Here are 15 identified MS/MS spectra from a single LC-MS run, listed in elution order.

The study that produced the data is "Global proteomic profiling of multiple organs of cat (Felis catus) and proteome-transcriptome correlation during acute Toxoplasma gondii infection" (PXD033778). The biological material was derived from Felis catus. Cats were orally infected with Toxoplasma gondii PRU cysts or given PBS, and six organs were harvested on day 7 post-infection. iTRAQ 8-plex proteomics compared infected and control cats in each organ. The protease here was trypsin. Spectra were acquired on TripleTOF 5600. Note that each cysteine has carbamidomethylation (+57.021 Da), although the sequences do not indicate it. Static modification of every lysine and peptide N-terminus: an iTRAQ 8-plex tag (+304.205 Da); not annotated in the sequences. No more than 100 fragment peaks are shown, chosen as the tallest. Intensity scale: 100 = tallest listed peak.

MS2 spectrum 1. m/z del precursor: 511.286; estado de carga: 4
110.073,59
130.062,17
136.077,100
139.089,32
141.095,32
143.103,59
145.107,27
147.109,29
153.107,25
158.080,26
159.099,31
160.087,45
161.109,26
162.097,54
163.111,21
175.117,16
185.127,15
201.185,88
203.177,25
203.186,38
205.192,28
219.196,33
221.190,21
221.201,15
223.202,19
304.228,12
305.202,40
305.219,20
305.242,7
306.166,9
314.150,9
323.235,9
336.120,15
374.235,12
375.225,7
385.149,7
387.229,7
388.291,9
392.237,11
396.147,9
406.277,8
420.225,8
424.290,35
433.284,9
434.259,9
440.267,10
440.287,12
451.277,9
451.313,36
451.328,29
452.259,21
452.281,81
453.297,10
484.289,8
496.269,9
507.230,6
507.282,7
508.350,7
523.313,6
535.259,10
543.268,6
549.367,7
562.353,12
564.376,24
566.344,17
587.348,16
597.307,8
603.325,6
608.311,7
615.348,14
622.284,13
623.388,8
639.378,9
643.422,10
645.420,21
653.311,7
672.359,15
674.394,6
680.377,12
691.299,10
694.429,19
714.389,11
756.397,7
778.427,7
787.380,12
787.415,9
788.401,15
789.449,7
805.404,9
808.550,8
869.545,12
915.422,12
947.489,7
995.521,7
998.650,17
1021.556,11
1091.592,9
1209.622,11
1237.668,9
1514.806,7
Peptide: FYGDQEKDK [0.99]
Formula: C71[13C]21H144N21[15N]3O27
Cleavages seen: 7 of 8
Observed mass: 2041.115 Da
Marked peaks: y1+ 451.313; y2+ 566.344; y3+ 998.650; y7++ 714.389; b1+ 452.281; b2+ 615.348; b3+ 672.359; b4+ 787.380; b8-H2O++ 787.415; a1+ 424.290; a2+ 587.348; prec++ 1021.556; imm(Y) 136.077

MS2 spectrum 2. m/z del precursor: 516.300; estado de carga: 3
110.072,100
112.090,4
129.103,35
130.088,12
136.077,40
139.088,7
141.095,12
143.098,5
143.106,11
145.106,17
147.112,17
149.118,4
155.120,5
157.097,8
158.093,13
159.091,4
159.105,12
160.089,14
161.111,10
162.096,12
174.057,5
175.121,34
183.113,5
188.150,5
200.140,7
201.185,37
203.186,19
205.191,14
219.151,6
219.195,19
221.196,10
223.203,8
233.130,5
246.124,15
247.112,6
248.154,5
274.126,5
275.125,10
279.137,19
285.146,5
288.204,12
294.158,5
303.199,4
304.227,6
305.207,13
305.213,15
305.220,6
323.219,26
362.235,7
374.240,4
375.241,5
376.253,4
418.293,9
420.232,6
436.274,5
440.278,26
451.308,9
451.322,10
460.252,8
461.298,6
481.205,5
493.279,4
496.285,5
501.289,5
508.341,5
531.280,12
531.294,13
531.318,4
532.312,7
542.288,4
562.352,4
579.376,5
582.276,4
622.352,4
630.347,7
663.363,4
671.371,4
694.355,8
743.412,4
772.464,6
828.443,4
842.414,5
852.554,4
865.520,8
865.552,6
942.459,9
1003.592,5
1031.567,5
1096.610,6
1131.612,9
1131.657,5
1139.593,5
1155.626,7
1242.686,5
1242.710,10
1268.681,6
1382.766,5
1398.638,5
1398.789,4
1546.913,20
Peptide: SLGLEDPSRLR [0.90]
Formula: C59[13C]7H115N20[15N]O21
Cleavages seen: 5 of 10
Observed mass: 1545.878 Da
Marked peaks: y1+ 175.121; y2+ 288.204; y6+ 743.412; y8++ 493.279; y10+ 1155.626; b3+ 562.352; b9++ 630.347; y1-NH3+ 158.093; b9-NH3+ 1242.686; whole tag 305.213

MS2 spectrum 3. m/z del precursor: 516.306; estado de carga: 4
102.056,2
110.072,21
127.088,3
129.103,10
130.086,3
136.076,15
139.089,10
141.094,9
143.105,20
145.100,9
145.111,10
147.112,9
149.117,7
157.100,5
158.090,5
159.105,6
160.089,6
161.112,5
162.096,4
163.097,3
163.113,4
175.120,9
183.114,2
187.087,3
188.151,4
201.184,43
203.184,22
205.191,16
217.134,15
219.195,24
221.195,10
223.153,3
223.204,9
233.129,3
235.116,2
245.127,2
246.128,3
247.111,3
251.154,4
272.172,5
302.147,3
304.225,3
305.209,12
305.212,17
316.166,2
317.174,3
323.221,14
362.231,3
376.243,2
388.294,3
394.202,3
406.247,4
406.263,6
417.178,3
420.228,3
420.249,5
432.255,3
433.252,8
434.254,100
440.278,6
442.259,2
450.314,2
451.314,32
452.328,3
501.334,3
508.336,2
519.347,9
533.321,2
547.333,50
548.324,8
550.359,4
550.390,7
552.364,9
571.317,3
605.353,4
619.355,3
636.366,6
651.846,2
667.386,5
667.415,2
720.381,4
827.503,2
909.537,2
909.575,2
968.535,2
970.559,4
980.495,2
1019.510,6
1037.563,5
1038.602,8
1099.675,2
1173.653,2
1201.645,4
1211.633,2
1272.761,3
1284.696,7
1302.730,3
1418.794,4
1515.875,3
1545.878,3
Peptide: ELPFGDKDTK [0.99]
Formula: C72[13C]21H152N21[15N]3O27
Cleavages seen: 8 of 9
Observed mass: 2061.195 Da
Marked peaks: y1+ 451.314; y2+ 552.364; y3+ 667.386; y4+ 1099.675; y4++ 550.359; y6++ 636.366; y7+ 1418.794; y8+ 1515.875; b1+ 434.254; b2+ 547.333; a1+ 406.263; a2+ 519.347; int PFG 302.147; int GDK 605.353; whole tag 305.209

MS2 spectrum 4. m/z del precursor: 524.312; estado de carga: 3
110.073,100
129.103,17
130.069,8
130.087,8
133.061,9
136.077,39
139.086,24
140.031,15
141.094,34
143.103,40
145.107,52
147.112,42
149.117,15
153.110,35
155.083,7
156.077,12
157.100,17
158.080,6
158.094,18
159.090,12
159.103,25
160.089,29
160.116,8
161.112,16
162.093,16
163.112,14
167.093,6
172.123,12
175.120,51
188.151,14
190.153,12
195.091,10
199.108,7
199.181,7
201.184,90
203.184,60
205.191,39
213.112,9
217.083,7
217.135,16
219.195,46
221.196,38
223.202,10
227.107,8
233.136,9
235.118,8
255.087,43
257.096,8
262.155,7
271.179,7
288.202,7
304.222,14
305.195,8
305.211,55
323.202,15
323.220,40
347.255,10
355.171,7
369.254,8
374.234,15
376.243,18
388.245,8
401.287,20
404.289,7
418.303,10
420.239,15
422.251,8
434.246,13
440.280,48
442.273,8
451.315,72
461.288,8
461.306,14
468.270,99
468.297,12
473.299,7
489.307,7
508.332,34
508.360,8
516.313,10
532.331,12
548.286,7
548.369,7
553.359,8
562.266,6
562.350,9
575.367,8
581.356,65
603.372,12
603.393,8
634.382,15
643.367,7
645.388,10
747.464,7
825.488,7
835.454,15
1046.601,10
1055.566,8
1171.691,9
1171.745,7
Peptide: YIPFTHGK [0.95]
Formula: C61[13C]14H115N17[15N]2O17
Cleavages seen: 6 of 7
Observed mass: 1569.914 Da
Marked peaks: y1+ 451.315; y2+ 508.332; y3+ 645.388; y3++ 323.202; b1+ 468.270; b2+ 581.356; b4+ 825.488; a1+ 440.280; a2+ 553.359; imm(H) 110.073; imm(Y) 136.077; whole tag 305.211

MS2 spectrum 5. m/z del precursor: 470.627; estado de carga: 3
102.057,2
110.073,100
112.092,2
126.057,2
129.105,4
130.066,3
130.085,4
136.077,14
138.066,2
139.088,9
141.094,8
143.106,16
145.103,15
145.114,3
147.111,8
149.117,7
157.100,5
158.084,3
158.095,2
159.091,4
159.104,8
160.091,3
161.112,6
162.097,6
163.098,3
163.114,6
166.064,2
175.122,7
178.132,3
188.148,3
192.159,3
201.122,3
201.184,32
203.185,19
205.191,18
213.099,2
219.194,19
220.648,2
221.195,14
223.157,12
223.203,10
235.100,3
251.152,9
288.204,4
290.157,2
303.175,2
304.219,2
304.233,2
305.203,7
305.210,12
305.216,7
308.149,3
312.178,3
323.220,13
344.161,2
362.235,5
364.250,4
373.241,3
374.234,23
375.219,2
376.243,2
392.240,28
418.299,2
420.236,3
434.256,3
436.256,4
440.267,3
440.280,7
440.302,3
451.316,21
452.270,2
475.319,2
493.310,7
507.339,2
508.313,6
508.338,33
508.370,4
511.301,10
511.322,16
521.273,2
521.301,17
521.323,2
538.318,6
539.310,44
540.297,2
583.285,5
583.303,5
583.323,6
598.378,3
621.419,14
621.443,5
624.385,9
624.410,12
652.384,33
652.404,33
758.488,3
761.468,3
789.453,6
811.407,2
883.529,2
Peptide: SFLHIGK [0.99]
Formula: C52[13C]14H108N16[15N]2O15
Cleavages seen: 6 of 6
Observed mass: 1408.859 Da
Marked peaks: y1+ 451.316; y2+ 508.338; y3+ 621.419; y4+ 758.488; b1+ 392.240; b2+ 539.310; b3+ 652.404; b4+ 789.453; b2-H2O+ 521.301; a1+ 364.250; a2+ 511.322; int FLHI 511.301; imm(H) 110.073; whole tag 305.210

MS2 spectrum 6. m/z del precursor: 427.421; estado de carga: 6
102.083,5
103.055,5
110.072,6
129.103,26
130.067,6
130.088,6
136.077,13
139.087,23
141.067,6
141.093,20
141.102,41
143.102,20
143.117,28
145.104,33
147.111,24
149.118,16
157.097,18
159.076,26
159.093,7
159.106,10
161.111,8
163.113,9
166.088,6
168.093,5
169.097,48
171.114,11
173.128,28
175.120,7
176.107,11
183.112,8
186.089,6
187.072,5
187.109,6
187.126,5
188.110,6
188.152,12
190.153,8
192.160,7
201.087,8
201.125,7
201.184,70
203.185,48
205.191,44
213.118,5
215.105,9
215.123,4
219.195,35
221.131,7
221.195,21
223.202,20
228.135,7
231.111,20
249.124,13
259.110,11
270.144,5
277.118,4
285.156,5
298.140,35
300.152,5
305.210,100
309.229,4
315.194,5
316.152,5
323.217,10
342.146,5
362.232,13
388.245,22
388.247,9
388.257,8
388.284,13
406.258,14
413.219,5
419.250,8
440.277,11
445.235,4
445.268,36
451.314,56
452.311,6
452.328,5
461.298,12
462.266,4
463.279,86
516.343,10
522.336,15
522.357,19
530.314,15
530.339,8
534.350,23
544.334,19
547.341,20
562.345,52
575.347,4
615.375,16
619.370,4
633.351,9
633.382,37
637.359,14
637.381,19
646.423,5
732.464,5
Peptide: TGVAVNKPAEFTVDAK [0.99]
Formula: C94[13C]21H191N28[15N]3O33
Cleavages seen: 8 of 15
Observed mass: 2558.482 Da
Marked peaks: y1+ 451.314; y2+ 522.357; y3+ 637.381; y5++ 419.250; b1+ 406.258; b2+ 463.279; b3+ 562.345; b4+ 633.382; y3-H2O+ 619.370; b2-H2O+ 445.268; b3-H2O+ 544.334; b4-H2O+ 615.375; a3+ 534.350; int GVA 228.135; int AVN 285.156; int PAE 298.140; whole tag 305.210

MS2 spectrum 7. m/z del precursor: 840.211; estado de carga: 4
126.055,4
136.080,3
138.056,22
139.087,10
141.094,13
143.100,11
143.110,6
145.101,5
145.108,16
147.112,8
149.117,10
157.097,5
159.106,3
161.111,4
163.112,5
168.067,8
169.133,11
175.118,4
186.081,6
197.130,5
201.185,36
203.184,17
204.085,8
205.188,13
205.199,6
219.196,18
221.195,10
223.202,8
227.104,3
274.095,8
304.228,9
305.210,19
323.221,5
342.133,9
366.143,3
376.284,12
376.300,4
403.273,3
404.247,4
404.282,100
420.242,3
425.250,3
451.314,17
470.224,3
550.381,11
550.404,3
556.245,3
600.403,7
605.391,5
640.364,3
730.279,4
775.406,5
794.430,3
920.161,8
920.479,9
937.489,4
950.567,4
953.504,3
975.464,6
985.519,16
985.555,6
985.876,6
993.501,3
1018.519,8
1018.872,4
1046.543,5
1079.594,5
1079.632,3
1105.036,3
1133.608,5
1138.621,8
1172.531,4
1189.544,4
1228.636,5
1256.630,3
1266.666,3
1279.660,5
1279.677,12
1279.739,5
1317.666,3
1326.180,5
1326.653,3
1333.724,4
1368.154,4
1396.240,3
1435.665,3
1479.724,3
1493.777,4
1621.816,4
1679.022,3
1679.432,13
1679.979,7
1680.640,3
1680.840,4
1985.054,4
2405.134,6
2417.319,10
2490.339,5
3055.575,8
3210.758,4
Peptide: VPVPEDKYTVQVDAEEREDVK [0.99]
Formula: C127[13C]21H241N36[15N]3O48
Cleavages seen: 11 of 20
Observed mass: 3356.815 Da
Marked peaks: y1+ 451.314; y2+ 550.381; y5+ 950.567; y6+ 1079.594; y8+ 1279.677; y10+ 1493.777; y11+ 1621.816; y15+ 2417.319; y16++ 1266.666; y18+++ 920.161; y20+++ 985.519; b1+ 404.282; b3+ 600.403; b19-NH3++ 1396.240; a1+ 376.284; int PEDKY 937.489; whole tag 305.210

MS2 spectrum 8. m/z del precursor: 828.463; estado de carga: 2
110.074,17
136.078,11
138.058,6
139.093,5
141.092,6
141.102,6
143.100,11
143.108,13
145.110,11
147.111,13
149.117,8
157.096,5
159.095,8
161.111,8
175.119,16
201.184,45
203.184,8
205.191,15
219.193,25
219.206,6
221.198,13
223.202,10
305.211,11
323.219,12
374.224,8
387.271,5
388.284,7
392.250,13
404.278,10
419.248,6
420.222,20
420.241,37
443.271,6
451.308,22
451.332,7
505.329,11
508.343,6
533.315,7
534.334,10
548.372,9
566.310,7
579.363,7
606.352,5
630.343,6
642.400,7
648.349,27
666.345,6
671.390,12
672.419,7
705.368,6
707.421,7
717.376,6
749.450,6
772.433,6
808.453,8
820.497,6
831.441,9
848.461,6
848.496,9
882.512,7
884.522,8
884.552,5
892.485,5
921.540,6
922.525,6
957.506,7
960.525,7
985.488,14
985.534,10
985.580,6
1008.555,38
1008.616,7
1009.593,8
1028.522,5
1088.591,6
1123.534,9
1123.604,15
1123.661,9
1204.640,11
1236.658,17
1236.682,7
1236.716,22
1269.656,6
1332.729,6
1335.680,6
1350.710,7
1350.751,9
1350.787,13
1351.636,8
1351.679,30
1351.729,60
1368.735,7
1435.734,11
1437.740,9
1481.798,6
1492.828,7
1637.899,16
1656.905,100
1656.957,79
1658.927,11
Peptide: DLDSLHHFVLR [0.99]
Formula: C68[13C]7H118N21[15N]O20
Cleavages seen: 10 of 10
Observed mass: 1654.911 Da
Marked peaks: y1+ 175.119; y3+ 387.271; y4+ 534.334; y5+ 671.390; y6+ 808.453; y7+ 921.540; y8+ 1008.555; y9+ 1123.604; y10+ 1236.682; b1+ 420.241; b2+ 533.315; b3+ 648.349; b5+ 848.461; b6+ 985.534; b8+ 1269.656; b9+ 1368.735; b10+ 1481.798; b3-H2O+ 630.343; b4-H2O+ 717.376; b9-H2O+ 1350.710; a1+ 392.250; a2+ 505.329; imm(H) 110.074; whole tag 305.211

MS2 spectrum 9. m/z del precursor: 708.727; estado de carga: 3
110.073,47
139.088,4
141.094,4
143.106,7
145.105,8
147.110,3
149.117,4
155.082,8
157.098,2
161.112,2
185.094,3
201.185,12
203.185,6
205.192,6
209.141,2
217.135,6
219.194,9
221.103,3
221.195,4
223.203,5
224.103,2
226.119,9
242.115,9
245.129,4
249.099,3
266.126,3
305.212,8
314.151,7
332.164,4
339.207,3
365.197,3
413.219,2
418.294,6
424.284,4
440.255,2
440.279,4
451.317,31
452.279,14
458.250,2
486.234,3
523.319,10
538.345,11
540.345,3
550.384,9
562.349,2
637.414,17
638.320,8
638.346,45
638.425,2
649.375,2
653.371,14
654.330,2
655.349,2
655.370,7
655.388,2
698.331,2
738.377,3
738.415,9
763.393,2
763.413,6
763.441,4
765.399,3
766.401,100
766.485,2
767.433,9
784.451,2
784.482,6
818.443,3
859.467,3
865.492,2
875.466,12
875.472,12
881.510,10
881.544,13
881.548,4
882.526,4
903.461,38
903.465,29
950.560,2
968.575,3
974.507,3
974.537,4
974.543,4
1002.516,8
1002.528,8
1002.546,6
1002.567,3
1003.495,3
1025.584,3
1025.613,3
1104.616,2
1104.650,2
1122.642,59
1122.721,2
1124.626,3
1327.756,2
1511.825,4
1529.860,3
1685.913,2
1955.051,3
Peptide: FADQHVPGSPFSVK [0.99]
Formula: C84[13C]14H150N24[15N]2O26
Cleavages seen: 13 of 13
Observed mass: 2123.159 Da
Marked peaks: y1+ 451.317; y2+ 550.384; y3+ 637.414; y4+ 784.482; y5+ 881.544; y6+ 968.575; y7+ 1025.584; y8+ 1122.642; b1+ 452.279; b2+ 523.319; b3+ 638.346; b4+ 766.401; b5+ 903.461; b6+ 1002.528; y4-H2O+ 766.485; y6-H2O+ 950.560; y8-H2O+ 1104.650; a1+ 424.284; a5+ 875.466; a6+ 974.537; int PG 155.082; int PF-CO 217.135; int PF 245.129; int QH 266.126; int PGSPF 486.234; imm(H) 110.073; whole tag 305.212

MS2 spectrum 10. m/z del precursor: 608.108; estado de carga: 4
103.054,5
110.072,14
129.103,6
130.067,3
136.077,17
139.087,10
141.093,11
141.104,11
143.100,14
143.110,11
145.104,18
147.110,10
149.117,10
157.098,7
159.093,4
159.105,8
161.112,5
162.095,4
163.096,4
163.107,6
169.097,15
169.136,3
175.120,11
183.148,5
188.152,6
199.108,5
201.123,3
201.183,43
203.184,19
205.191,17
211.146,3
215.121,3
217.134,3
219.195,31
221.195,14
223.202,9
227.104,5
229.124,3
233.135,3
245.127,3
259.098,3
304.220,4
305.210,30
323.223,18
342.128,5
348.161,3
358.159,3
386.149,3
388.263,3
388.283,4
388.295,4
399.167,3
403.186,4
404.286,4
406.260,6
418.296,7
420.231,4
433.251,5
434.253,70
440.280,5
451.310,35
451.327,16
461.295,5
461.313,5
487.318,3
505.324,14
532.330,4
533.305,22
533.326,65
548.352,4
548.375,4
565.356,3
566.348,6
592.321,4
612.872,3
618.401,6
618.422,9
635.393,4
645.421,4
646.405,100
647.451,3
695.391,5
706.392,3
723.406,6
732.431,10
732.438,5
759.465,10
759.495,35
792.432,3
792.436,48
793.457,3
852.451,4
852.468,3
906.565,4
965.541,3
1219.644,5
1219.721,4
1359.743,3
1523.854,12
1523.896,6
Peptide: EVLLFPAMKPEDK [0.99]
Formula: C91[13C]21H185N24[15N]3O29S
Cleavages seen: 10 of 12
Observed mass: 2428.403 Da
Marked peaks: y1+ 451.310; y2+ 566.348; y3+ 695.391; y4+ 792.436; y5++ 612.872; y8+ 1523.854; b1+ 434.253; b2+ 533.326; b3+ 646.405; b4+ 759.495; b5+ 906.565; a1+ 406.260; a2+ 505.324; a3+ 618.422; int PED 342.128; int PAMK 732.438; whole tag 305.210

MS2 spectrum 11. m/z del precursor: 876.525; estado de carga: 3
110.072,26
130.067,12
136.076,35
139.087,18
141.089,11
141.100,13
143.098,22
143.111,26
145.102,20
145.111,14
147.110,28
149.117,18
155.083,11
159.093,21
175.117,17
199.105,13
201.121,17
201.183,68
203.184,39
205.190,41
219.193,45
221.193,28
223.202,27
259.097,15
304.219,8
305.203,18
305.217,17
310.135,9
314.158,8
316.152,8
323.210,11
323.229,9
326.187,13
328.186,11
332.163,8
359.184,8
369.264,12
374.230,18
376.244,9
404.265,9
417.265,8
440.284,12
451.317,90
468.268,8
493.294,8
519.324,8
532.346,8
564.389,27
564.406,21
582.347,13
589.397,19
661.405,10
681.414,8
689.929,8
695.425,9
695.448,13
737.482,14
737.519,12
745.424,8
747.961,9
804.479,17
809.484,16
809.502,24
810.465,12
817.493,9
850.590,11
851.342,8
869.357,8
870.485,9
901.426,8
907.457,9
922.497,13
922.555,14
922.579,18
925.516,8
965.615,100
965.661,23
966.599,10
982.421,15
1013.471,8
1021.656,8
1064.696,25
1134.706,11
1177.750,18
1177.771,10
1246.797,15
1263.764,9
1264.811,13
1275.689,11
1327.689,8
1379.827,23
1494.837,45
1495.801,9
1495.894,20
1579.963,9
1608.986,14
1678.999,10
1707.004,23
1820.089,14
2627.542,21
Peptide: KLDVLSNDLVINMLK [0.90]
Formula: C97[13C]21H207N28[15N]3O32S
Cleavages seen: 14 of 14
Observed mass: 2626.553 Da
Marked peaks: y1+ 451.317; y2+ 564.406; y3+ 695.448; y4+ 809.484; y5+ 922.579; y6+ 1021.656; y7+ 1134.706; b1+ 737.519; b1++ 369.264; b2+ 850.590; b3+ 965.615; b4+ 1064.696; b5+ 1177.771; b5++ 589.397; b6+ 1264.811; b7++ 689.929; b6-H2O+ 1246.797; b7-NH3++ 681.414; int LDV 328.186

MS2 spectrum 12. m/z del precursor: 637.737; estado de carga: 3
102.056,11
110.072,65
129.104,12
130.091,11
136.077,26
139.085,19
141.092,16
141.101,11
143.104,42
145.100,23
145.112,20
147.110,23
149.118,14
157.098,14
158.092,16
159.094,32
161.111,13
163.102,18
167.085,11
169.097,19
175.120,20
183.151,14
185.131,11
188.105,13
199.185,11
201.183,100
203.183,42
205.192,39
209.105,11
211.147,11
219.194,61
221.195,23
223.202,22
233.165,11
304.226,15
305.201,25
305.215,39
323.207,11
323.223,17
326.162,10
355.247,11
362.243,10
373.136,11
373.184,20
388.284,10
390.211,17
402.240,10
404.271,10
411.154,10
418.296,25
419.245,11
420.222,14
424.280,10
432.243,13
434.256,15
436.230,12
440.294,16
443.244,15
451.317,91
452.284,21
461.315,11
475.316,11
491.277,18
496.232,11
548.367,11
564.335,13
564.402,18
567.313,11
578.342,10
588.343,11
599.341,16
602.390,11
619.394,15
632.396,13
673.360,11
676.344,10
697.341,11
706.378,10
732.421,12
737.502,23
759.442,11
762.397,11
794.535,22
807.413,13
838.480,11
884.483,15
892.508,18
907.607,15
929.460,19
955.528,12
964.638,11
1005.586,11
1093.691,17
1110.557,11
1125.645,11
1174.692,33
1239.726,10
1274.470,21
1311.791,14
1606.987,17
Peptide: KGILLQLFGGTR [0.90]
Formula: C74[13C]14H151N23[15N]2O21
Cleavages seen: 5 of 11
Observed mass: 1910.189 Da
Marked peaks: y1+ 175.120; y4+ 390.211; y11+ 1174.692; b1+ 737.502; b2+ 794.535; b3+ 907.607; y1-NH3+ 158.092; y4-NH3+ 373.184; whole tag 305.215

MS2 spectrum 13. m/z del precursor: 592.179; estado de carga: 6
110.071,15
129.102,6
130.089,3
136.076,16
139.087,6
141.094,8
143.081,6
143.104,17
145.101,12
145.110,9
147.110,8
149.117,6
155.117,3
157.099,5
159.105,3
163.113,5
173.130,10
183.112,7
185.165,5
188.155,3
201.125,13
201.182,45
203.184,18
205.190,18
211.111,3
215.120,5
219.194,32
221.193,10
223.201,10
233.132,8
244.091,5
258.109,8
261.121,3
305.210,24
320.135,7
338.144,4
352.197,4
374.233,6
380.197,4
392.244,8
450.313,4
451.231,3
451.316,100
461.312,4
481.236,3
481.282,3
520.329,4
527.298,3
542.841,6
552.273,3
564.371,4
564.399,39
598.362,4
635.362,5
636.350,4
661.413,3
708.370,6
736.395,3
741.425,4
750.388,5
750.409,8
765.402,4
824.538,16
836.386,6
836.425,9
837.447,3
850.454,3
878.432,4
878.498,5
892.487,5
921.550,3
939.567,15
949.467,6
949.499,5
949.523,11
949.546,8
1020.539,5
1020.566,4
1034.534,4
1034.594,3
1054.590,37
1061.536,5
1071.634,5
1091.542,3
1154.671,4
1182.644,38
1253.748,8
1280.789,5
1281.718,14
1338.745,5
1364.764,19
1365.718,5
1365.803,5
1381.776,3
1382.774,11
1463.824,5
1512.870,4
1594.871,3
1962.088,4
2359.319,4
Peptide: SKDDQVTVIGAGVTLHEALAAADLLK [0.90]
Formula: C136[13C]21H267N40[15N]3O48
Cleavages seen: 11 of 25
Observed mass: 3547.030 Da
Marked peaks: y1+ 451.316; y2+ 564.399; b1+ 392.244; b2+ 824.538; b3+ 939.567; b4+ 1054.590; b5+ 1182.644; b6+ 1281.718; b7+ 1382.774; b8++ 741.425; b17+ 2359.319; b3-H2O+ 921.550; b7-H2O+ 1364.764; b8-H2O+ 1463.824; b14-H2O+ 1962.088; int AAD 258.109; int HEA-H2O 320.135; int HEA 338.144; int TLH 352.197; int LHEA 451.231; int TLHE 481.236; imm(H) 110.071; whole tag 305.210

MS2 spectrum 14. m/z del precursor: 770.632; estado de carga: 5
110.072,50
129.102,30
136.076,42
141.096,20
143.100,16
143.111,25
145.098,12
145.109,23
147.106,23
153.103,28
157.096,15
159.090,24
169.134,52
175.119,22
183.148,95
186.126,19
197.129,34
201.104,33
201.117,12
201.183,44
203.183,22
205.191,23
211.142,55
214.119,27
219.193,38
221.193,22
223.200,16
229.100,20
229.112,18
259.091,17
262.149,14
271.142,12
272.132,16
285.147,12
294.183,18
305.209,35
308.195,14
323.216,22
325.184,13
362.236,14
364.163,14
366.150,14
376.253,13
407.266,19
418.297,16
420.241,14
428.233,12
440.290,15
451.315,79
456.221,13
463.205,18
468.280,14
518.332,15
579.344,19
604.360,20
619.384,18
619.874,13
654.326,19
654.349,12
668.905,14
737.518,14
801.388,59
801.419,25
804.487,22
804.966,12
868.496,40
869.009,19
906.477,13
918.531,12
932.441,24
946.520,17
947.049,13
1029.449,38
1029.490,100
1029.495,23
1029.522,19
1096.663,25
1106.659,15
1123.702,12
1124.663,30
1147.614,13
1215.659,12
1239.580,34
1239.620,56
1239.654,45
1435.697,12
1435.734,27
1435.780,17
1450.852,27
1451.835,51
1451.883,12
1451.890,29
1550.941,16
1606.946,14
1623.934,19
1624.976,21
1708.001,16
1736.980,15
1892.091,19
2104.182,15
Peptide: KYSHLVDVGQVGVNVPIPVPLPMFSFTGSR [0.99]
Formula: C164[13C]14H282N44[15N]2O46S
Cleavages seen: 17 of 29
Observed mass: 3848.124 Da
Marked peaks: y1+ 175.119; y2+ 262.149; y6+ 654.326; y7+ 801.388; y8+ 932.441; y9+ 1029.490; y11+ 1239.620; y13+ 1435.734; b1+ 737.518; b4+ 1124.663; b5++ 619.384; b6++ 668.905; b7+ 1451.835; b8+ 1550.941; b9++ 804.487; b10++ 868.496; b10+++ 579.344; b12+ 1892.091; b4-H2O+ 1106.659; b22-NH3++ 1450.852; int GVN 271.142; int PVP 294.183; int PIP 308.195; int MFS 366.150; int VPIP 407.266; int PMFS 463.205; imm(H) 110.072; imm(Y) 136.076

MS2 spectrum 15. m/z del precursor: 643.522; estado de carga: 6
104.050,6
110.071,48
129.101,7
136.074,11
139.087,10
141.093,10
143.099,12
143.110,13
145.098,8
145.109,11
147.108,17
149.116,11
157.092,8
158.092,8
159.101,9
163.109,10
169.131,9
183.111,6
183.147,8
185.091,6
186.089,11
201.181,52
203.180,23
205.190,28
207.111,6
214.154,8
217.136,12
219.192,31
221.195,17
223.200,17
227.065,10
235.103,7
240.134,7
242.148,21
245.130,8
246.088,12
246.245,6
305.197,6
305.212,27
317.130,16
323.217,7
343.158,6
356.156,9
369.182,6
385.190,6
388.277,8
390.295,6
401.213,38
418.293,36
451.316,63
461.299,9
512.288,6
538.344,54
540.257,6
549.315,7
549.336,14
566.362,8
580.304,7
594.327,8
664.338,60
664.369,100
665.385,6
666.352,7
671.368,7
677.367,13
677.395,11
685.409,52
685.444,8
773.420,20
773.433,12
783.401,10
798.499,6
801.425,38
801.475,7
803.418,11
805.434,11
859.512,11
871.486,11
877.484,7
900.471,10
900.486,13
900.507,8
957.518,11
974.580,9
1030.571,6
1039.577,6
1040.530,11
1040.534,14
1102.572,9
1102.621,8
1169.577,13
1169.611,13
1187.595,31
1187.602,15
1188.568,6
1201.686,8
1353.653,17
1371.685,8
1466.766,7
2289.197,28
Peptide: LMDHVGTEPSIKEDQVIQLMNAIFSK [0.99]
Formula: C150[13C]21H283N42[15N]3O50S2
Cleavages seen: 13 of 25
Observed mass: 3855.088 Da
Marked peaks: y1+ 451.316; y2+ 538.344; y3+ 685.409; y4+ 798.499; b1+ 418.293; b2+ 549.336; b3+ 664.369; b4+ 801.425; b4++ 401.213; b5+ 900.486; b6+ 957.518; b8+ 1187.602; b10+ 1371.685; b15+ 2289.197; b4-H2O+ 783.401; b7-H2O+ 1040.534; b8-H2O+ 1169.577; b10-H2O+ 1353.653; b11-H2O+ 1466.766; a1+ 390.295; a4+ 773.420; int DQV 343.158; int KEDQ 805.434; int PSIKE 859.512; imm(H) 110.071; whole tag 305.212